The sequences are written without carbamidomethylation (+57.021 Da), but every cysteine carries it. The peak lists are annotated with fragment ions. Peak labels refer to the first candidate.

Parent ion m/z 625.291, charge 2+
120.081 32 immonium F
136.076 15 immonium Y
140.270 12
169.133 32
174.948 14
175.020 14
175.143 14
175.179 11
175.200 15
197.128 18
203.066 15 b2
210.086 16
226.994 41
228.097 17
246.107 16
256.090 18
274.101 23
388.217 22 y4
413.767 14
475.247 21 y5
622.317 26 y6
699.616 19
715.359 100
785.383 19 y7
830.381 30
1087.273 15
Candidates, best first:
#1 SDVYYFSPSGK (very strong)
Monoisotopic mass: 1248.5663 Da; Share of listed intensity explained: 25%; Protein: Methyl-CpG-binding domain protein 2 (MBD2, Q9UBB5); Protein positions: 175-185; Residues the ladder does not order: S1-D2, V3-Y4, P8-K11

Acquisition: The sample derives from Homo sapiens. Conditions of this sample: treatment: bait: KAT6A-TIF2 fusion. The proteins underwent trypsin digestion. MS instrument: Orbitrap Exploris 480 | fragmentation: HCD.